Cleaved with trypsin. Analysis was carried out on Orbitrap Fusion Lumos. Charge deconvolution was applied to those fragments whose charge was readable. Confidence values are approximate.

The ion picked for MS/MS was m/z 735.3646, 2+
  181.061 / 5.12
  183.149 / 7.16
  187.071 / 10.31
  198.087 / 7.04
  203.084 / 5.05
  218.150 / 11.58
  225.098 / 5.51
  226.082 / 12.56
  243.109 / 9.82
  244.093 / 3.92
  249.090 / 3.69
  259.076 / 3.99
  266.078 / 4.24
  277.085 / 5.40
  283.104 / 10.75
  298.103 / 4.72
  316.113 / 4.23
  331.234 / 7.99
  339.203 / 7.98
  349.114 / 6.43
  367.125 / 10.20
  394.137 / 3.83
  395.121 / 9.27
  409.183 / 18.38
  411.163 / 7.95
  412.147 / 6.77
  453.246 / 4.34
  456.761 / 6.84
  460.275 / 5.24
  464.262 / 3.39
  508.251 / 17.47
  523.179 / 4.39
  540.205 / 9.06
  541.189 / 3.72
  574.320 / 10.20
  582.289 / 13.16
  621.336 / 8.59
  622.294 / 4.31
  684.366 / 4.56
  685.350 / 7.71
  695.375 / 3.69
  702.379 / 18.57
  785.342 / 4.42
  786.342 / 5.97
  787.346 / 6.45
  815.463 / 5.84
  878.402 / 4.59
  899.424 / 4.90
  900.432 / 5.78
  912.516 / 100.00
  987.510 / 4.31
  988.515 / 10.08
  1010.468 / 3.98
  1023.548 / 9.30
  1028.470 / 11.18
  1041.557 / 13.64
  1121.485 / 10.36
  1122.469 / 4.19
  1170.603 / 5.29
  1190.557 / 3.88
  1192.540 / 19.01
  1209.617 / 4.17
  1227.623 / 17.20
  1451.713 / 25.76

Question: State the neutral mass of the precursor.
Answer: The expression (m/z − 1.00728) × 2 evaluates to 1468.715 Da.

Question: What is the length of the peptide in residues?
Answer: A total of 13 residues.

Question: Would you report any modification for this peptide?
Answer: Nope.

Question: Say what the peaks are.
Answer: 218.150 -> y2+ | 331.234 -> y3+ | 460.275 -> y4+ | 574.320 -> y5+ | 702.379 -> y6+ | 815.463 -> y7+ | 912.516 -> y8+ | 456.761 -> y8++ | 1041.557 -> y9+ | 1170.603 -> y10+ | 1227.623 -> y11+ | 243.109 -> b2+ | 684.366 -> y6-H2O+ | 685.350 -> y6-NH3+ | 1023.548 -> y9-H2O+ | 1209.617 -> y11-H2O+ | 225.098 -> b2-H2O+ | 226.082 -> b2-NH3+ | 283.104 -> b3-NH3+ | 411.163 -> b4-H2O+ | 412.147 -> b4-NH3+ | 540.205 -> b5-H2O+ | 541.189 -> b5-NH3+ | 878.402 -> b8-H2O+ | 1121.485 -> b10-H2O+ | 1122.469 -> b10-NH3+ | 187.071 -> int GE | 244.093 -> int NE | 298.103 -> int GEE-H2O | 316.113 -> int GEE | 339.203 -> int PIQ | 453.246 -> int PIQN | 582.289 -> int PIQNE | 695.375 -> int PIQNEI

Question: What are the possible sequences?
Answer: QNGEEPIQNEIAK - very strong

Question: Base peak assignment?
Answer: m/z 912.516 is due to y8+, that is, the last 8 residues (PIQNEIAK), charge 1+.

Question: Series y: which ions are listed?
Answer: y2, y3, y4, y5, y6, y7, y8, y9, y10 and y11.

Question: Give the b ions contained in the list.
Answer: b2.

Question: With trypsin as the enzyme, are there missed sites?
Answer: No missed sites.